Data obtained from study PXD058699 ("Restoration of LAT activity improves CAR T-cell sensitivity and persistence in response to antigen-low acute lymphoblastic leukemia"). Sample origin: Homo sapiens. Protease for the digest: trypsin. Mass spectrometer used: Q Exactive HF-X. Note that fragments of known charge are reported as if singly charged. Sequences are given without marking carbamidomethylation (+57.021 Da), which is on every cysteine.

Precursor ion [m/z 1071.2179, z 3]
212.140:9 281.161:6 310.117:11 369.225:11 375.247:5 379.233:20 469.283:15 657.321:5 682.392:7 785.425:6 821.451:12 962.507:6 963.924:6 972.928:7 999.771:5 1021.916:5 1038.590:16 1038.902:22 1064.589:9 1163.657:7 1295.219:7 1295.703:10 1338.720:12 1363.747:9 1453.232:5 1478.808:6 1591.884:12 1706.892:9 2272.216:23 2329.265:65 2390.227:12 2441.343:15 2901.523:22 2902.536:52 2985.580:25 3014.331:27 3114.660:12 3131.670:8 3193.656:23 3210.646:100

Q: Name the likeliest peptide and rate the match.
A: KT(ph)PESFLGPNAALVDLDSLVSRPGPTPPGAK
Chance of being right: 98%
Close rivals: n/a

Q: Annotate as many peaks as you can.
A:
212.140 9 b2-H3PO4
281.161 6 none
310.117 11 b2
369.225 11 none
375.247 5 none
379.233 20 none
469.283 15 y5
657.321 5 none
682.392 7 y14++
785.425 6 b7-H3PO4
821.451 12 y9
962.507 6 none
963.924 6 none
972.928 7 none
999.771 5 none
1021.916 5 none
1038.590 16 none
1038.902 22 none
1064.589 9 y11
1163.657 7 y12
1295.219 7 y26++
1295.703 10 none
1338.720 12 y27++
1363.747 9 y14
1453.232 5 none
1478.808 6 y15
1591.884 12 y16
1706.892 9 y17
2272.216 23 y23
2329.265 65 y24
2390.227 12 b23-H3PO4
2441.343 15 none
2901.523 22 none
2902.536 52 y29
2985.580 25 y30-H3PO4
3014.331 27 none
3114.660 12 none
3131.670 8 none
3193.656 23 none
3210.646 100 none